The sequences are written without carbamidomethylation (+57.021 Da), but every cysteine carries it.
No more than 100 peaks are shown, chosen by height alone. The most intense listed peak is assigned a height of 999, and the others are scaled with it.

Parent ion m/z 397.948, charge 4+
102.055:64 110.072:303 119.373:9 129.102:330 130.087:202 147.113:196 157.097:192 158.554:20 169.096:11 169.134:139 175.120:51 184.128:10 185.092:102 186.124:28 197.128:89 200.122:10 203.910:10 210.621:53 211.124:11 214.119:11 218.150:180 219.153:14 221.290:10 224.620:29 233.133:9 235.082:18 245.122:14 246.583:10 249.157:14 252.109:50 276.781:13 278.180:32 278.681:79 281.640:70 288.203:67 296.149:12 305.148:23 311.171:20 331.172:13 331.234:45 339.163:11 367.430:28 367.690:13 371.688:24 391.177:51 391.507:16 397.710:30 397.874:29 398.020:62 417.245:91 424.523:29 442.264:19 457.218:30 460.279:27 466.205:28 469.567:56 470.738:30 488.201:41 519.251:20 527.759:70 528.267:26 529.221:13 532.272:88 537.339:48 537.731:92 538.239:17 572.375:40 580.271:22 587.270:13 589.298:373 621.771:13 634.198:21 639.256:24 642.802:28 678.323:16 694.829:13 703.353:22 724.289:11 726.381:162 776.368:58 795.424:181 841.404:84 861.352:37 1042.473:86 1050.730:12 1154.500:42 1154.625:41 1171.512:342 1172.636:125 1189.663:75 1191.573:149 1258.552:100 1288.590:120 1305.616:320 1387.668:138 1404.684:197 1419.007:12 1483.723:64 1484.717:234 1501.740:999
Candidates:
#1 SPVNHNVDHEEIAK [0.99]
Formula: C67H105N21O24 | Theoretical neutral mass: 1587.7641 Da | Explained intensity: 61% | Cleavages seen: 12 of 13 | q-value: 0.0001 | Protein: Ubiquinone biosynthesis O-methyltransferase (ubiG, Q8XE29) | Protein's organism: Escherichia coli
Ion assignments:
- immonium E, 102.055
- immonium H, 110.072
- y_1-H2O, 129.102
- y_1-NH3, 130.087
- y_1, 147.113
- a_2, 157.097
- internal PV-CO, 169.134
- b_2, 185.092
- internal VN-CO, 186.124
- internal PV, 197.128
- internal VN, 214.119
- y_2, 218.150
- y_2 M+1, 219.153
- internal NH, 252.109
- internal PVN, 311.171
- y_3, 331.234
- y_4-H2O, 442.264
- y_4, 460.279
- internal HNVD, 466.205
- y_8++, 470.738
- y_9-NH3++, 519.251
- y_9++, 527.759
- y_6, 726.381
- y_7, 841.404
- y_10, 1191.573
- b_11, 1258.552
- y_11-NH3, 1288.590
- y_11, 1305.616
- y_12-NH3, 1387.668
- y_12, 1404.684
- y_13-H2O, 1483.723
- y_13-NH3, 1484.717
- y_13, 1501.740

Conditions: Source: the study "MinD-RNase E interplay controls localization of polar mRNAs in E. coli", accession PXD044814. Organism(s): Escherichia coli. The sample: strain: chi1488 (minicell-producing); material: minicells (cell poles); extract: anti-GFP pull-down of MS2-GFP-bound RNA, on-bead tryptic digest. Digestion of the proteins employed trypsin. Measurements were performed with Q Exactive Plus as the instrument. Processing: isotope clusters collapsed and converted to charge 1; other peaks left as measured.